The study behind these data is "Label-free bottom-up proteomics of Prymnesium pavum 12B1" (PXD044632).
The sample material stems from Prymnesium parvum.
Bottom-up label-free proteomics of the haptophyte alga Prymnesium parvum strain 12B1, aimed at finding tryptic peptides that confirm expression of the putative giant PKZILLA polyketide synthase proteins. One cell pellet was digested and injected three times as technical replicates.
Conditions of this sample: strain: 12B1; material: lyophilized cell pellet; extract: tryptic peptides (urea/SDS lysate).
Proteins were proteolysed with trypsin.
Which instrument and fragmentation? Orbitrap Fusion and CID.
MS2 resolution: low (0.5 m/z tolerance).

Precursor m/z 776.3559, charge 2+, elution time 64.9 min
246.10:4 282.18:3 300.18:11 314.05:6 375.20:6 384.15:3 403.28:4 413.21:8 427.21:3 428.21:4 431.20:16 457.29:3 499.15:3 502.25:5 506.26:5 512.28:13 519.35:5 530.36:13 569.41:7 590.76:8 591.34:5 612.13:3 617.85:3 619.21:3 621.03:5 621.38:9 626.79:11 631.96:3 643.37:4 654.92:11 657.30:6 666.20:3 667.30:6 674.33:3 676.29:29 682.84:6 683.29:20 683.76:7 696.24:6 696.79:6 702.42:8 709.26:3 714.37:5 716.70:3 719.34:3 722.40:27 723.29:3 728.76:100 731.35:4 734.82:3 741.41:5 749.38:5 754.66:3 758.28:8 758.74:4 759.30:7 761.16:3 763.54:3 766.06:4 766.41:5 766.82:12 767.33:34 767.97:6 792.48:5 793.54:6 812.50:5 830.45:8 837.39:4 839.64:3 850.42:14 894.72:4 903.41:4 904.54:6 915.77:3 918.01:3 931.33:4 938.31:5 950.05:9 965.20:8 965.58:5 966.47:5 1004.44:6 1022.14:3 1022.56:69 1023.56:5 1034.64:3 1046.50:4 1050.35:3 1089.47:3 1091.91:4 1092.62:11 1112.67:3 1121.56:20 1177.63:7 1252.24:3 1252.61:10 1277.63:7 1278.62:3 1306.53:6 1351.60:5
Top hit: TVVMVGDGATDMEAR
Estimated confidence: very high
Modifications: none | Chemical formula: C62H106N18O24S2 | Calculated mass: 1550.7069 Da | Error: -6.2 ppm | Intensity explained: 44% | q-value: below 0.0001 | Protein match: phosphoserine phosphatase (AB1Y20_007486, A0AB34IX60) | Precursor neutral mass: 1550.697 Da
Peak identities:
mz,ion
375.20,y3
506.26,y4
621.38,y5
722.40,y6
850.42,y8
1022.56,y10
1121.56,y11
1252.61,y12
626.79,y12++
1351.60,y13
676.29,y13++
300.18,b3
431.20,b4
530.36,b5
702.42,b7
830.45,b9
1046.50,b11
1177.63,b12
1306.53,b13
1004.44,y10-H2O
282.18,b3-H2O
413.21,b4-H2O
569.41,b6-H2O
741.41,b8-H2O
812.50,b9-H2O
403.28,a4
767.33,precursor-H2O++
723.29,y6 13C
1023.56,y10 13C